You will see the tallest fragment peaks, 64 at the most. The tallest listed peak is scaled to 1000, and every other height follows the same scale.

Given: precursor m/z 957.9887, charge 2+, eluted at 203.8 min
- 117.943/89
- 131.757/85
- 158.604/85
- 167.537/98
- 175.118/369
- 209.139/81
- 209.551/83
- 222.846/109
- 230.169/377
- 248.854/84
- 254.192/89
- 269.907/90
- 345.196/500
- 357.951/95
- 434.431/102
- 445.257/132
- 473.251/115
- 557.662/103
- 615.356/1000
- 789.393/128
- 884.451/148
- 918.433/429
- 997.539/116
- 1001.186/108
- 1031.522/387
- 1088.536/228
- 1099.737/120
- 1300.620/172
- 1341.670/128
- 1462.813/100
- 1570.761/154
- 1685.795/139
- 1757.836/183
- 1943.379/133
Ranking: {"(+229.16)-DQTSGAELGPDQVVNR": "99%"}
PTMs: a TMT 6/10/11-plex tag on the N-terminus | Formula: C76[13C]4H132N23[15N]O30 | Calculated mass: 1913.9646 Da | Intensity explained: 69% | Bonds covered: 9 of 15 | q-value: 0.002 | Species: Chlamydomonas reinhardtii | Observed mass: 1913.963 Da | Order taken from the database: S4-A6, P10-D11, Q12-N15
Labelled peaks:
- 117.943/89 ?
- 131.757/85 ?
- 158.604/85 ?
- 167.537/98 ?
- 175.118/369 y1
- 209.139/81 ?
- 209.551/83 ?
- 222.846/109 ?
- 230.169/377 intact tag
- 248.854/84 ?
- 254.192/89 ?
- 269.907/90 ?
- 345.196/500 b1
- 357.951/95 ?
- 434.431/102 ?
- 445.257/132 a2
- 473.251/115 b2
- 557.662/103 ?
- 615.356/1000 y5
- 789.393/128 b6
- 884.451/148 y8
- 918.433/429 b7
- 997.539/116 y9
- 1001.186/108 ?
- 1031.522/387 b8
- 1088.536/228 b9
- 1099.737/120 ?
- 1300.620/172 b11
- 1341.670/128 y13
- 1462.813/100 ?
- 1570.761/154 y15
- 1685.795/139 ?
- 1757.836/183 ?
- 1943.379/133 ?

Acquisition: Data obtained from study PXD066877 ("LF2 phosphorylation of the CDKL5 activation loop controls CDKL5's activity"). Sampled organism(s): Chlamydomonas reinhardtii. The sample: method: TMT 6-plex, Q Exactive Plus. Digested with trypsin. Fragment ions were generated by HCD.